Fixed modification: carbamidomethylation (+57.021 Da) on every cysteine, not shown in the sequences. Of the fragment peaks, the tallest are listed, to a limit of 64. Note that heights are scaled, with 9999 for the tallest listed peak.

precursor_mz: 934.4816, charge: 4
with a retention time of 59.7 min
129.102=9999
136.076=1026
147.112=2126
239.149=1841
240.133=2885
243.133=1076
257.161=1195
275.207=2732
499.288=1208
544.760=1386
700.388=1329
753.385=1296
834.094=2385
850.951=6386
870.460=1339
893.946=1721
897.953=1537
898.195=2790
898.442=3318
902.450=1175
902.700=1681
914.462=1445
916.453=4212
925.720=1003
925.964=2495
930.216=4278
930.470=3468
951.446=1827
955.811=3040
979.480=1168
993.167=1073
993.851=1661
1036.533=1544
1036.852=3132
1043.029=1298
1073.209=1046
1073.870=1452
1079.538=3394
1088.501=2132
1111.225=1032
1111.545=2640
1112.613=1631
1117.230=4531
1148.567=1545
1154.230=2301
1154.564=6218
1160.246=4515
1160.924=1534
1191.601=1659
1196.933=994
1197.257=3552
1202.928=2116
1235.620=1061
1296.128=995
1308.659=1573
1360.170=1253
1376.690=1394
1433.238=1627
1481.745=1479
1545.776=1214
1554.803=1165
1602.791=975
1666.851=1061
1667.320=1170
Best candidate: KQELEEILHDLESRVEEEEERNQILQNEKK, 99%
Formula: C157H260N46O59; Calculated mass: 3733.8759 Da; Error: +5.7 ppm; Explained intensity: 58%; Bond coverage: 15 of 29; Organism: Homo sapiens; Measured neutral mass: 3733.897 Da
Marked peaks: y1 at 147.11; y2 at 275.21; y11++ at 700.39; y14++ at 893.95; y18+++ at 753.39; y20+++ at 834.09; y22++ at 1376.69; y23++ at 1433.24; y23+++ at 955.81; y25+++ at 1036.53; y26+++ at 1079.54; y27+++ at 1117.23; y28+++ at 1160.25; y29+++ at 1202.93; y29++++ at 902.45; b2 at 257.16; b4 at 499.29; b7 at 870.46; b10 at 1235.62; b26+++ at 1073.21; b27+++ at 1111.23; b28+++ at 1154.23; b29+++ at 1196.93; y1-H2O at 129.10; y25-NH3++ at 1545.78; y27-NH3++ at 1666.85; b2-H2O at 239.15; b2-NH3 at 240.13; p-NH3++++ at 930.22; y29++++ isotope at 902.70; p-NH3++++ isotope at 930.47; b28+++ isotope at 1154.56; b29+++ isotope at 1197.26

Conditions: The sample originates from Homo sapiens. Sample conditions: clinical group: histologically normal; time: fetal; material: heart; extract: basic reversed-phase peptide fractionation; method: basic reversed-phase fractionation, LTQ Orbitrap Elite; fraction: 26. The digesting enzyme was trypsin. Method used for fragmentation: HCD.